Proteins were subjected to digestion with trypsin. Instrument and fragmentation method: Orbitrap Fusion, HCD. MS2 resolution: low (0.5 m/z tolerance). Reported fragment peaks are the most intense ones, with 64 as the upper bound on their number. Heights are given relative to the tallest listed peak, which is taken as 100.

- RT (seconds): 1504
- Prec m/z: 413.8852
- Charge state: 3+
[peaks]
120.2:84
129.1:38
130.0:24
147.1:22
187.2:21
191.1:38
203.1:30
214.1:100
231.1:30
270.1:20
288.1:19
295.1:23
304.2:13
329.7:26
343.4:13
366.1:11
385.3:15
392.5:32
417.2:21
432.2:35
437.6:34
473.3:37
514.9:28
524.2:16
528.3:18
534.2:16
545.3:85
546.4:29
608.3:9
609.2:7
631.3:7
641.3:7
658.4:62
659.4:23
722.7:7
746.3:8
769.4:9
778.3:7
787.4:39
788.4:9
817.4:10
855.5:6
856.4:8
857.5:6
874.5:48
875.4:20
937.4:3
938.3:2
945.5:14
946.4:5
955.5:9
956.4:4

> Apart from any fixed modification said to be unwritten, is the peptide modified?
Yes. Mods: oxidation on M2.

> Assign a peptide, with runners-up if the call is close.
1. FM(+15.99)ASEIIREK - 99%

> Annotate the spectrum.
120.2 Imm-F
129.1 y1-H2O
147.1 y1
295.1 b2
329.7 y5++
366.1 b3
385.3 y6-H2O++
432.2 y3
437.6 y7++
473.3 y8++
528.3 y4-NH3
545.3 y4
546.4 y4 iso1
641.3 y5-NH3
658.4 y5
659.4 y5 iso1
787.4 y6
788.4 y6 iso1
856.4 y7-H2O
874.5 y7
875.4 y7 iso1
945.5 y8
946.4 y8 iso1

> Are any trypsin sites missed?
The count is 1, after R8.

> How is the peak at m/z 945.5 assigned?
m/z 945.5: y8, the last 8 residues (ASEIIREK), charge 1+.